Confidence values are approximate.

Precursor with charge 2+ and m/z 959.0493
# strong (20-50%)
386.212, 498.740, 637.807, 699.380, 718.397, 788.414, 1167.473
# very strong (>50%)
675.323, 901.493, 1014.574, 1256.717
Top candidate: TTLFVVELILIGWAEGR (0.90)
Mods: none | Formula: C91H145N21O24 | Share of listed intensity explained: 65% | Backbone bonds with an ion: 5 of 16 | Stretches of unproven order: T1-V6, E7-L8, G12-R17
Labelled peaks: y6 (675.32), y7 (788.41), y8 (901.49), y9 (1014.57), y11 (1256.72)

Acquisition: Organism of origin: Arabidopsis thaliana. Conditions of this sample: strain: Col-0; time: 2.5 weeks growth; medium: soil, 16 hour photoperiod. Proteolytic enzyme: trypsin. These spectra were measured on Q Exactive.